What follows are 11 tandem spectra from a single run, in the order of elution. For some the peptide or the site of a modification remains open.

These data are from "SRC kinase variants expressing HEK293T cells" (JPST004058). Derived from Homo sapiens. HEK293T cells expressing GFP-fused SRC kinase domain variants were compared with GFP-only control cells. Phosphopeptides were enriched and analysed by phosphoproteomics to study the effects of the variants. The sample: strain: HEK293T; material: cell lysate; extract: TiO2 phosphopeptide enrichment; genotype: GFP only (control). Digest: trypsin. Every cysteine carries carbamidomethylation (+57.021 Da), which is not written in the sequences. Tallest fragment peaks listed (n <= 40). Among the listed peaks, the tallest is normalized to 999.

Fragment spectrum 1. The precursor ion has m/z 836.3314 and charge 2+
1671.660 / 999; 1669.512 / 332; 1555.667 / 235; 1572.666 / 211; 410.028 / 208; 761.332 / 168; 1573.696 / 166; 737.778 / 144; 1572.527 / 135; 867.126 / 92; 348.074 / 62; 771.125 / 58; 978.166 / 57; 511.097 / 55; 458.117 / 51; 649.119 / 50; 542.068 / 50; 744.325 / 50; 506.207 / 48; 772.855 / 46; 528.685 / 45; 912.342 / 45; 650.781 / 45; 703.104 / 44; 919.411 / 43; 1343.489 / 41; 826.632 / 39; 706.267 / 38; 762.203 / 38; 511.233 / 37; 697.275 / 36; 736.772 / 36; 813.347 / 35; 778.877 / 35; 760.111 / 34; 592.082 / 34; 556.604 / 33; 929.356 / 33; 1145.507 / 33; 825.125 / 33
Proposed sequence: KFDHESS(+79.97)PGTDEDK [55%]
Matched peaks:
1671.660 precursor
761.332 y7
744.325 b6
506.207 y4
511.233 b4-NH3
813.347 b7-H3PO4

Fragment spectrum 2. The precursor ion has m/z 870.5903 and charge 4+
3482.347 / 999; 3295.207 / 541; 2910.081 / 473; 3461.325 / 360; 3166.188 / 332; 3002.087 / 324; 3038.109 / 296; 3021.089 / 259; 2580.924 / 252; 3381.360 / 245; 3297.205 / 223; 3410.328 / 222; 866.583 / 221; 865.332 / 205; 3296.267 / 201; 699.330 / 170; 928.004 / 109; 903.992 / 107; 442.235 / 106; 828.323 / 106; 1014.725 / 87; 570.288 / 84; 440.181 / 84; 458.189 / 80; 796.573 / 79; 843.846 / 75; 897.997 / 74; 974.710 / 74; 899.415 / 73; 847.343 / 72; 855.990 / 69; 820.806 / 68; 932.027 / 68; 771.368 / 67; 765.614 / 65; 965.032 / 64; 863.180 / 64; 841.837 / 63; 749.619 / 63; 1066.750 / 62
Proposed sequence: ALEQQEAESDSS(+79.97)DTEEKDDDDDDEEDVGKR [20%]; alternatively ALEQQEAESDS(+79.97)SDTEEKDDDDDDEEDVGKR [15%]; alternatively ALEQQEAES(+79.97)DSSDTEEKDDDDDDEEDVGKR [15%]; alternatively ALEQQEAESDSSDT(+79.97)EEKDDDDDDEEDVGKR [10%]
Matched peaks under the best match:
3295.207 y28
2910.081 y25
3166.188 y27
3038.109 y26
3021.089 y26-NH3
2580.924 y22
699.330 b6
903.992 y23^3
442.235 b4
570.288 b5
458.189 internal-QEAE
899.415 b8

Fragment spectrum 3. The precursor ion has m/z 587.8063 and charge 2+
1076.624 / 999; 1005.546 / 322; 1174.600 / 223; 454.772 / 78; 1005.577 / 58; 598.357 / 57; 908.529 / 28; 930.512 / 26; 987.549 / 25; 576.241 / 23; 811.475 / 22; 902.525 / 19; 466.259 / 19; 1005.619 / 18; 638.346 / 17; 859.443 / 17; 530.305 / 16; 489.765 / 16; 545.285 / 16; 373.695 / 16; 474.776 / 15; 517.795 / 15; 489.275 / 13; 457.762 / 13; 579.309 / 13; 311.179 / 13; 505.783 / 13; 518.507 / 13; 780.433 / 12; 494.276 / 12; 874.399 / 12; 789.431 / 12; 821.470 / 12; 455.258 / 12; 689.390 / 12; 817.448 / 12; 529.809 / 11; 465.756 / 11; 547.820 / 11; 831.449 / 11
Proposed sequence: VS(+79.97)PGRPPGSIK [90%]
Modified residues: phosphorylation on S2; Elemental formula: C48H84N15O17P; Intensity explained: 20%; Bonds covered: 3 of 10; Residues whose order the peaks leave open: V1-S2, G4-R5, P6-K11
Matched peaks:
1174.600 precursor
454.772 y9^2
598.357 y6
908.529 y9
930.512 b10-H3PO4
811.475 y8
489.275 y10-H3PO4^2
465.756 b10-H3PO4^2

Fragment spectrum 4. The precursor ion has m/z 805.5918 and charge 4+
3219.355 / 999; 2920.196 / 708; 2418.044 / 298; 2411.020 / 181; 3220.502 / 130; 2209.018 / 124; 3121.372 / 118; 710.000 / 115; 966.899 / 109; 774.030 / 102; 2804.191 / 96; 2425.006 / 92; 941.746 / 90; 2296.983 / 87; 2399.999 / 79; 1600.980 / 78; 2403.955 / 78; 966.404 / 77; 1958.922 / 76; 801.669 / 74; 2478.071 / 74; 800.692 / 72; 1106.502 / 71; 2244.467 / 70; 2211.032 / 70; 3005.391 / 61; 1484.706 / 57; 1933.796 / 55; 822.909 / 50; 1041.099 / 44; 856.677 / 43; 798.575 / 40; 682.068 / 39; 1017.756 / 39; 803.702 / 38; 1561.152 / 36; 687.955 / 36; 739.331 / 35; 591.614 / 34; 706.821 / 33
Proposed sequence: no peptide assigned

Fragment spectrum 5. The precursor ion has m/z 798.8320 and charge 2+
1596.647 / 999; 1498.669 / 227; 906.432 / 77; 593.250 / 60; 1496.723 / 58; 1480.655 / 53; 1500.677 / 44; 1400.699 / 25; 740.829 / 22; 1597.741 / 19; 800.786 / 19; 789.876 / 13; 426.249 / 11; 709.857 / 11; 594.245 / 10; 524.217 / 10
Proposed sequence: RS(+79.97)SLS(+79.97)PPSSAYER [35%]; alternatively RSS(+79.97)LS(+79.97)PPSSAYER [20%]
Matched peaks under the best match:
1596.647 precursor
906.432 y8
593.250 b5-H3PO4
426.249 b4-H3PO4
524.217 b4

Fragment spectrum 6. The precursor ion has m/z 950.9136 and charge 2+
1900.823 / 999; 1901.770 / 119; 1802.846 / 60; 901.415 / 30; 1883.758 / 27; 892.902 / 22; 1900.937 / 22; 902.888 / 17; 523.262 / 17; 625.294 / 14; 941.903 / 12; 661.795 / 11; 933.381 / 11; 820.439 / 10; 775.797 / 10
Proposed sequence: TTKS(+79.97)PSDSGYSYETIGK [25%]; alternatively TTKSPSDSGYS(+79.97)YETIGK [5%]; alternatively TTKSPSDSGY(+79.97)SYETIGK [5%]; alternatively TTKSPSDS(+79.97)GYSYETIGK [5%]
Matched peaks under the best match:
1900.823 precursor
941.903 precursor-H2O^2

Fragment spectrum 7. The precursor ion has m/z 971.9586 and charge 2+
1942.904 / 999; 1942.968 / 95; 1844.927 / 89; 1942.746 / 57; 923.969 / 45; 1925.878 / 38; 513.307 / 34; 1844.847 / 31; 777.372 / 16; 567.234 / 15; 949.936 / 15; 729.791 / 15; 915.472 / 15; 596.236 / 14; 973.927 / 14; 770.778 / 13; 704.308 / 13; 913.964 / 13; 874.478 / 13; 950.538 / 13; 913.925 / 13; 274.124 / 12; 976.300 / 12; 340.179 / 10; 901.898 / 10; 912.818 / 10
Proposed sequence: NRS(+79.97)SGKT(+79.97)PETLVPTAPK [15%]; alternatively NRSSGKT(+79.97)PET(+79.97)LVPTAPK [10%]; alternatively NRSS(+79.97)GKT(+79.97)PETLVPTAPK [10%]; alternatively NRS(+79.97)SGKTPET(+79.97)LVPTAPK [10%]
Matched peaks under the best match:
1942.904 precursor
513.307 y5
340.179 b3-H3PO4

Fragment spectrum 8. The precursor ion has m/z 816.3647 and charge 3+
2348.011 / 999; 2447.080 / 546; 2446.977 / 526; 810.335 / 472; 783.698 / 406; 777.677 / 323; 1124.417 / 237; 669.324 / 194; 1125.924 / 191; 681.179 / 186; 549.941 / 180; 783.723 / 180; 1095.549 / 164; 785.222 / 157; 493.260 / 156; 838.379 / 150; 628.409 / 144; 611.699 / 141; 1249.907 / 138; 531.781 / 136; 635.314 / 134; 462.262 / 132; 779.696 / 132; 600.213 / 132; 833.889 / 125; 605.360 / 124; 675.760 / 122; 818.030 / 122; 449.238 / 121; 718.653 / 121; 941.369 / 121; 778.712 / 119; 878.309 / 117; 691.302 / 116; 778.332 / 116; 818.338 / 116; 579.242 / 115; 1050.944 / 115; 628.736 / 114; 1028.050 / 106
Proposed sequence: S(+79.97)DILKDPPSEANSIQS(+79.97)ANATTK [20%]; alternatively SDILKDPPS(+79.97)EANSIQS(+79.97)ANATTK [10%]; alternatively SDILKDPPSEANS(+79.97)IQS(+79.97)ANATTK [10%]; alternatively S(+79.97)DILKDPPSEANSIQSANAT(+79.97)TK [5%]
Matched peaks under the best match:
2447.080 precursor
783.698 precursor-H3PO4^3
838.379 b15^2

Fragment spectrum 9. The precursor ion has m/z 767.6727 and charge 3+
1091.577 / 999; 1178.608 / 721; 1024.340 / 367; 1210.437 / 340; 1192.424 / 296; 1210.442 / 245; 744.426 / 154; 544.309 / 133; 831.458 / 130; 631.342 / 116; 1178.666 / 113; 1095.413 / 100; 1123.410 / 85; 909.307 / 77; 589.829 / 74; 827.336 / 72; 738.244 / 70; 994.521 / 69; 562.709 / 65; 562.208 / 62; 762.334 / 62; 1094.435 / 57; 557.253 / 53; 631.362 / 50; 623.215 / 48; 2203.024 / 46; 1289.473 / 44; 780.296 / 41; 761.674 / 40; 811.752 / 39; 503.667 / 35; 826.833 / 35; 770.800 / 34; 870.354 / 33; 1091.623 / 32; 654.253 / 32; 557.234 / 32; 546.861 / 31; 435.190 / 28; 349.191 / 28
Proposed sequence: RSS(+79.97)PDDGNDVSPYSLSPVSNK [80%]; alternatively RS(+79.97)SPDDGNDVSPYSLSPVSNK [20%]
Matched peaks under the best match:
1091.577 y10
1178.608 y11
1024.340 b9
1210.437 b11
1192.424 b11-H2O
744.426 y7
544.309 y5
831.458 y8
631.342 y6
1095.413 a10
1123.410 b10
909.307 b8
827.336 b15-NH3^2
738.244 b6
994.521 y9
562.709 b10^2 13C
562.208 b10^2
623.215 b5
1289.473 b12-H2O
761.674 precursor-H2O^3
503.667 b9-H2O^2
826.833 b15-H2O^2
870.354 b16-H2O^2
654.253 b12^2
435.190 internal-SPYS

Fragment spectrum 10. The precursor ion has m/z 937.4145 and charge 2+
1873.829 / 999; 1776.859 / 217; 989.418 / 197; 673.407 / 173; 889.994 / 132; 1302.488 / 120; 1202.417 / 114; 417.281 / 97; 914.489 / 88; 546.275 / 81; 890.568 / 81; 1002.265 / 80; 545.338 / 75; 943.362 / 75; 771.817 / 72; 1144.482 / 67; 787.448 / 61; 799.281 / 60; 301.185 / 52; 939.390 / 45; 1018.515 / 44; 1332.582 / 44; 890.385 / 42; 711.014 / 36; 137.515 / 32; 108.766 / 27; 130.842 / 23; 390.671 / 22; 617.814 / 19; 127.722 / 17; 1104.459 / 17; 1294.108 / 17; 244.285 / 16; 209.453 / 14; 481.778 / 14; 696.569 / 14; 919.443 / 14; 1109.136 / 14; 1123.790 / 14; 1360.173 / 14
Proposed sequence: FALLQVDSGSGSDS(+79.97)EPGK [55%]; alternatively FALLQVDSGSGS(+79.97)DSEPGK [30%]
Matched peaks under the best match:
989.418 y11-H3PO4
1202.417 y12
771.817 y15^2
799.281 y7
301.185 y3
1018.515 b10

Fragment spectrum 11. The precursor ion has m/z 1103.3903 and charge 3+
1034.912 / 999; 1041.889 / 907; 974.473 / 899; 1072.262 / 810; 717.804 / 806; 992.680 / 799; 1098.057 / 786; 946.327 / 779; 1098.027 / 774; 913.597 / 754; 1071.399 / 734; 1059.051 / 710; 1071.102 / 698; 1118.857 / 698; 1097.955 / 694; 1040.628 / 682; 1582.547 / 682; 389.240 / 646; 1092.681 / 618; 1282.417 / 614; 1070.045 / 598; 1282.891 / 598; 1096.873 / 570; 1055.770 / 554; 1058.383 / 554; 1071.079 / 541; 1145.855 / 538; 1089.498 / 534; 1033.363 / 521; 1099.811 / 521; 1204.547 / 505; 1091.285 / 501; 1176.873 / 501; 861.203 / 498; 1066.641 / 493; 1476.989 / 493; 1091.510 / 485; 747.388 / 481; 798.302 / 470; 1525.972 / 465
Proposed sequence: YTFDFS(+79.97)EEEDDDADDDDDDNNDLEELK [45%]; alternatively YT(+79.97)FDFSEEEDDDADDDDDDNNDLEELK [10%]
Matched peaks under the best match:
974.473 y8
717.804 y12^2
389.240 y3
1096.873 y19-NH3^2
1089.498 y9
1204.547 y10